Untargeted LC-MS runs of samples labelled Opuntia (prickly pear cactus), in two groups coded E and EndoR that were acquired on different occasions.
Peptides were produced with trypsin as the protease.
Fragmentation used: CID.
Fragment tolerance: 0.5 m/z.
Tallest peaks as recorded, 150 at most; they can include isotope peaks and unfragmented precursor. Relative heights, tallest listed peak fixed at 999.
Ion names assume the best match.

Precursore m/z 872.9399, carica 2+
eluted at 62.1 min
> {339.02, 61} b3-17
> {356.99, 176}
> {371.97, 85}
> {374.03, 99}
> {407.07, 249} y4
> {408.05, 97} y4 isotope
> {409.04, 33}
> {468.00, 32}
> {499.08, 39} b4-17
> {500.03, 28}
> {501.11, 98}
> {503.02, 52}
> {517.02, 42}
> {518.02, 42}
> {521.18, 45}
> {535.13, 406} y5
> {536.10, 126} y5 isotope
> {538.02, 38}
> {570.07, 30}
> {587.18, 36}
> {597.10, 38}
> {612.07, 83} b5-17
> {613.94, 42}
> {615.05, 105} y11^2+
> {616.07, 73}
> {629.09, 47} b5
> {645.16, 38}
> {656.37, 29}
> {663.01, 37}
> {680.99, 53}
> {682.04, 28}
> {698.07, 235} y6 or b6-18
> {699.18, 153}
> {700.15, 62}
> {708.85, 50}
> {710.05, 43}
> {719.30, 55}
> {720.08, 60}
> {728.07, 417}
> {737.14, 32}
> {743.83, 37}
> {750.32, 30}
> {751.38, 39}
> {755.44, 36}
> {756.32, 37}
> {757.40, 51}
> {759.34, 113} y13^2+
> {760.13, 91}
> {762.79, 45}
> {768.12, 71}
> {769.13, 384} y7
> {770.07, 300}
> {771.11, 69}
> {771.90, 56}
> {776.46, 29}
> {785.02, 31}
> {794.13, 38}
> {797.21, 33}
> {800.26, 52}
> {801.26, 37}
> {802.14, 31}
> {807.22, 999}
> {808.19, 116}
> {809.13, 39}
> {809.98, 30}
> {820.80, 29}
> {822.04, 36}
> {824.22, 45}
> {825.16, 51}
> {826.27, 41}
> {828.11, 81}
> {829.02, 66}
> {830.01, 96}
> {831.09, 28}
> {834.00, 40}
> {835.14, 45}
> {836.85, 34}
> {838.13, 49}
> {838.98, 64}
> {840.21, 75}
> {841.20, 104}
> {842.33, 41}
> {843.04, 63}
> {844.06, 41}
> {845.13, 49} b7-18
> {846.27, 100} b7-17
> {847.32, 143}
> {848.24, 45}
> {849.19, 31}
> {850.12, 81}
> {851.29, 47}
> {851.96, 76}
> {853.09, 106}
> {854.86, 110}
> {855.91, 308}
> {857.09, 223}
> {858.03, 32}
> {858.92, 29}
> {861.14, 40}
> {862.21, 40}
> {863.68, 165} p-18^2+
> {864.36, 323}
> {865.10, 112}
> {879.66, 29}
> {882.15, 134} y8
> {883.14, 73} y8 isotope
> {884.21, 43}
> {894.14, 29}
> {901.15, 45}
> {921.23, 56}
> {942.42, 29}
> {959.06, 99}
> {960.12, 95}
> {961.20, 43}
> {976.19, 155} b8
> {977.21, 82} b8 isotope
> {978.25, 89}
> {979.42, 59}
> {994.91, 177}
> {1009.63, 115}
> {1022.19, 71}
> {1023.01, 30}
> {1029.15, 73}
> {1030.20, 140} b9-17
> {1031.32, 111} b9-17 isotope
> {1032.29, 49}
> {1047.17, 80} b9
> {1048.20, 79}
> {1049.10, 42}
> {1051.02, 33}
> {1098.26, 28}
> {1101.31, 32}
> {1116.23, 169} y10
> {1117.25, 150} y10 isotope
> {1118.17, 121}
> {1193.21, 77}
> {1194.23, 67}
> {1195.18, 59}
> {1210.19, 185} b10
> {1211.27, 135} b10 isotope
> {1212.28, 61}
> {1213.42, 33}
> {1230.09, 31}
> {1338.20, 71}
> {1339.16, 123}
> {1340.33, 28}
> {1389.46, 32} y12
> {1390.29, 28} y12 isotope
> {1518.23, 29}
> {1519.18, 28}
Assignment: QVQC[Carbamidomethyl]ISFIAYKPAGY - 99%
Elemental formula: C81H121N19O22S
Error: -0.1 ppm
Matched intensity: 29%